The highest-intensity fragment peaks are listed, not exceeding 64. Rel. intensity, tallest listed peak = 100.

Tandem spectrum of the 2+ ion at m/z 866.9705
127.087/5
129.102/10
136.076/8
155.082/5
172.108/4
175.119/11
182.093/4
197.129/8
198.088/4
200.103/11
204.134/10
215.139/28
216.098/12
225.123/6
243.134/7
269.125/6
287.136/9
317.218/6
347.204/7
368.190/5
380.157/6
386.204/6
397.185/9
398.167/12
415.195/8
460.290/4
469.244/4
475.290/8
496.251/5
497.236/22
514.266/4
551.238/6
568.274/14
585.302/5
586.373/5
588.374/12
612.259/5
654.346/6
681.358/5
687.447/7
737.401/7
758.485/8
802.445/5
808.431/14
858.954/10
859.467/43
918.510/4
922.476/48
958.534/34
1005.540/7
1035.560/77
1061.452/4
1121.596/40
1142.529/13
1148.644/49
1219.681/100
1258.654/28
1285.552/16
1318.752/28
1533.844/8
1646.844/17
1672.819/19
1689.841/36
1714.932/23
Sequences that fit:
1. QASQVAILNANYIATR (prob. 0.99)
Molecular formula: C75H125N23O24 | Calculated monoisotopic mass: 1731.9268 Da | Precursor mass error: -0.2 ppm | Share of listed intensity explained: 52% | Bond coverage: 12 of 15 | Species: Enterobacter cloacae | Observed mass: 1731.926 Da | Residues the ladder does not order: Q1-A2, N11-Y12, A14-T15
Peaks accounted for:
1219.681	y11
1035.560	y9
1148.644	y10
922.476	y8
1318.752	y12
497.236	b5-NH3
568.274	b6-NH3
808.431	y7
398.167	b4-NH3
216.098	int(SQ)
175.119	y1
200.103	b2
397.185	b4-H2O
287.136	b3
1533.844	y14
136.076	immonium Y
415.195	b4
737.401	y6
347.204	y3
269.125	b3-H2O
386.204	int(ASQV)
496.251	b5-H2O
681.358	b7-NH3
585.302	b6
182.093	b2-H2O
172.108	a2
514.266	b5
198.088	int(SQ-H2O)
460.290	y4

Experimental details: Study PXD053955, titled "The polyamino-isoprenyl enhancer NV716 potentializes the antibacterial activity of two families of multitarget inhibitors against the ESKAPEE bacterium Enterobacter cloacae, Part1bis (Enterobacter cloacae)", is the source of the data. Biological source: Enterobacter cloacae. The sample: strain: ATCC 23355; material: cell lysate; extract: streptavidin enrichment of click-labelled proteins. Digest: trypsin. For these measurements the instrument was Q Exactive Plus. Peaks come from MaxQuant's processed lists, in which most multiply charged fragments are given as 1+.